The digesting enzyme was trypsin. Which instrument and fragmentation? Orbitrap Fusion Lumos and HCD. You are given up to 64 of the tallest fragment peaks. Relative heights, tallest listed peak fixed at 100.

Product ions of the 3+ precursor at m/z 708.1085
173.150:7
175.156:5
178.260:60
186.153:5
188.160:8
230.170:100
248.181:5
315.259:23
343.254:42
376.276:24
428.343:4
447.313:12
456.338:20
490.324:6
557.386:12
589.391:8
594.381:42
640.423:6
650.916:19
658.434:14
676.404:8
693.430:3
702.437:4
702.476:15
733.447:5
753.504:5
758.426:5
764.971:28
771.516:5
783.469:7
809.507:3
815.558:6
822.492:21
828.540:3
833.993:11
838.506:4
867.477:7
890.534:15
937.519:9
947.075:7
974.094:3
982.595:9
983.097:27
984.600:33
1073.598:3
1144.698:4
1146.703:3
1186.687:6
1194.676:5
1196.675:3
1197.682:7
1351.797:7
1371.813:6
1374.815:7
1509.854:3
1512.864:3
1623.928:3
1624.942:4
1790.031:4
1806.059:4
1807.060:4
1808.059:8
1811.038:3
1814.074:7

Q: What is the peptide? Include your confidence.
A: [TMT6plex]-LLTTIGK[TMT6plex]DLDFAK[TMT6plex]
Posterior probability: 0.99

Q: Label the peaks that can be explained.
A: tag ion = 230.170 | a1 = 315.259 | b1 = 343.254 | y1 = 376.276 | a2 = 428.343 | y2 = 447.313 | b2 = 456.338 | b3 = 557.386 | y3 = 594.381 | b4-H2O = 640.423 | b8(2+) = 650.916 | b4 = 658.434 | y8(2+) = 676.404 | prec-NH3(3+) = 702.437 | b5-H2O = 753.504 | b10(2+) = 764.971 | b5 = 771.516 | y10(2+) = 783.469 | y5 = 822.492 | b6 = 828.540 | y11(2+) = 833.993 | b11(2+) = 838.506 | y12(2+) = 890.534 | y6 = 937.519 | y8 = 1351.797
Likely co-fragmented peptide: [TMT6plex]-LFVLLPEQSPGSYSK[TMT6plex] [z=3] - b2 = 490.324 | b3 = 589.391 | b4 = 702.476 | b5 = 815.558 | y6 = 867.477